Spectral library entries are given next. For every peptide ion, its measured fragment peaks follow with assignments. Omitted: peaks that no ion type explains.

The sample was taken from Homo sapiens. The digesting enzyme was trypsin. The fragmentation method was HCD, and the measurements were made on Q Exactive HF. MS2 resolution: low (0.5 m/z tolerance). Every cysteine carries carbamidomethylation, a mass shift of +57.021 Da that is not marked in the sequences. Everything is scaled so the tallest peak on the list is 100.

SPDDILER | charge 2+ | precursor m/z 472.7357
157.1	44	a2
167.1	5	b2-H2O
175.2	56	y1
185.1	43	b2
272.1	10	a3
282.2	12	b3-H2O
300.2	9	b3
304.2	8	y2
323.2	7	y5²⁺
400.3	11	y3-NH3
415.2	20	b4
417.3	40	y3
429.2	37	y7²⁺
530.3	51	y4
645.4	55	y5
760.4	100	y6
761.4	11	y6 13C
857.5	11	y7
Certainty: confident, 99%

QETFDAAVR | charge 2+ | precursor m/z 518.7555
157.1	5	y1-H2O
158.2	7	y1-NH3
175.1	52	y1
230.1	19	a2
240.1	31	b2-H2O
258.0	19	b2
274.2	12	y2
328.2	9	y3-NH3
341.1	17	b3-H2O
345.1	29	y3
359.1	12	b3
399.2	6	y4-NH3
416.2	100	y4
417.2	6	y4 13C
509.9	50	p-H2O²⁺
513.3	6	y5-H2O
531.2	96	y5
532.3	5	y5 13C
674.3	8	b6-H2O
678.4	53	y6
679.4	5	y6 13C
779.4	85	y7
780.4	7	y7 13C
890.5	5	y8-H2O
908.5	16	y8
Certainty: confident, 99%